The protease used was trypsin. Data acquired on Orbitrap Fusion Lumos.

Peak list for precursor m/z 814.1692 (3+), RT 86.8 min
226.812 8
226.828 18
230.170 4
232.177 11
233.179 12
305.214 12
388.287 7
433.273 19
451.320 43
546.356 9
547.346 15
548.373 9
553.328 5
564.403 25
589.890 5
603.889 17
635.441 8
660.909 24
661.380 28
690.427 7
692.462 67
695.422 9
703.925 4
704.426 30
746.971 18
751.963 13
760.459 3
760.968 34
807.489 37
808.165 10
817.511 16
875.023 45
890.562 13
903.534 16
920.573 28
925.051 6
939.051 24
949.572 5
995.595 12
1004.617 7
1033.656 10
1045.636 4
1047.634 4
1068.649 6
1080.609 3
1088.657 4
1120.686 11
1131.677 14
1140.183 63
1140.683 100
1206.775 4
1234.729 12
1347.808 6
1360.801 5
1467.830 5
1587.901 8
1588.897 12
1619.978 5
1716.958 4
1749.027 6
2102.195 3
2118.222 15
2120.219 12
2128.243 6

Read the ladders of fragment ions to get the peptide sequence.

Since the precursor at m/z 814.1692 has charge 3+, its neutral mass is 2439.486 Da.

Reading the y ions from the C-terminus, with water plus a proton (19.018) as the start:
y1 451.320: +432.302 = K(+304.21)
y2 564.403: +113.083 = L/I
y3 635.441: +71.038 = A
y4 692.462: +57.021 = G
y5 807.489: +115.027 = D
y6 920.573: +113.084 = L/I
y7 1033.656: +113.083 = L/I
y8 1120.686: +87.030 = S
y9 1234.729: +114.043 = N
y10 1347.808: +113.079 = L/I
Spacing between the final y ion and MH+: 1092.69 = a gap of unknown composition

Take a proton (1.007) as the start and read the b series from the N-terminus:
b1 433.273: +432.266 = Q with the terminal +304.21
b2 546.356: +113.083 = L/I
b3 661.380: +115.024 = D
b5 1206.775: +545.395 = perhaps K(+304.21) + L/I (order unknown)
b 1749.027: +542.252 = a gap of unknown composition

b 661.380 plus y 1347.808 differs from the neutral mass plus two protons by 432.31 = K(+304.21)

This spectrum was matched to (+304.21)-QLDK(+304.21)LNSLLDGALK(+304.21), which has a computed mass of 2439.488 Da. The ladders do not distinguish L from I.

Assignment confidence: very high, 99%
Peak annotations:
whole tag	305.214
b1	433.273
y1	451.320
b2	546.356
b4++	547.346
y2	564.403
b5++	603.889
y3	635.441
b6++	660.909
b3	661.380
y4	692.462
b7-H2O++	695.422
b7++	704.426
b8-H2O++	751.963
b8++	760.968
y5	807.489
precursor-H2O+++	808.165
b9++	817.511
b10++	875.023
y11++	890.562
b11++	903.534
y6	920.573
b12++	939.051
b13++	995.595
y13++	1004.617
y7	1033.656
y8	1120.686
b5	1206.775
y9	1234.729
y10	1347.808
b10	1749.027